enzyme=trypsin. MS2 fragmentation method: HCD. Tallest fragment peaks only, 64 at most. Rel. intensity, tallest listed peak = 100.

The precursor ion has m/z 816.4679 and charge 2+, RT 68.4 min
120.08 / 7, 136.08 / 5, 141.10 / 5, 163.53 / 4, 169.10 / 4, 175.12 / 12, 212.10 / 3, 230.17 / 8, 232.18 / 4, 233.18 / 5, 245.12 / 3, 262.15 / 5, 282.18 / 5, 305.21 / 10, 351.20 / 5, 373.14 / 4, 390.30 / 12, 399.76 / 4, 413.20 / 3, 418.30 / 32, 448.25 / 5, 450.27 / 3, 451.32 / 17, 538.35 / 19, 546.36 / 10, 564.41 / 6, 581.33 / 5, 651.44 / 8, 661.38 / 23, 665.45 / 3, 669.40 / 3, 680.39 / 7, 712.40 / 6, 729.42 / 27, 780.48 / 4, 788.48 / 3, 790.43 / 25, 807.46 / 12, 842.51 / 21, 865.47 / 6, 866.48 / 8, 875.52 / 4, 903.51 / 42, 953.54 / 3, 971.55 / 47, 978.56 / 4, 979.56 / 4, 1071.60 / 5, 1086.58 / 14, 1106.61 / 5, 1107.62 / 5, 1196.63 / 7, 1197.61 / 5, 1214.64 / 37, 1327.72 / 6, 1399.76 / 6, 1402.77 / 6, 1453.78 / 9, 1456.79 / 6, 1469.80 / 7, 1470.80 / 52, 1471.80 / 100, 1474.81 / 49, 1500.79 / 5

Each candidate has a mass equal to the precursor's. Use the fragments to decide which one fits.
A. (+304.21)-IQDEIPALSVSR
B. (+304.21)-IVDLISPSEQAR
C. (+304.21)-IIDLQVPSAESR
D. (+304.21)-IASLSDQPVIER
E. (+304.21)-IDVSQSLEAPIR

Option A, (+304.21)-IQDEIPALSVSR.

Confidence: 99%
Identified fragments:
- 175.12: y_1
- 262.15: y_2
- 448.25: y_4
- 729.42: y_7
- 842.51: y_8
- 971.55: y_9
- 1086.58: y_10
- 1214.64: y_11
- 418.30: b_1
- 546.36: b_2
- 661.38: b_3
- 790.43: b_4
- 903.51: b_5
- 1071.60: b_7
- 245.12: y_2-NH3
- 712.40: y_7-NH3
- 953.54: y_9-H2O
- 1196.63: y_11-H2O
- 1197.61: y_11-NH3
- 390.30: a_1
- 875.52: a_5
- 807.46: prec-H2O²⁺
- 141.10: int(PA-CO)
- 169.10: int(PA)
- 282.18: int(IPA)
- 373.14: int(QDE)
- 305.21: whole tag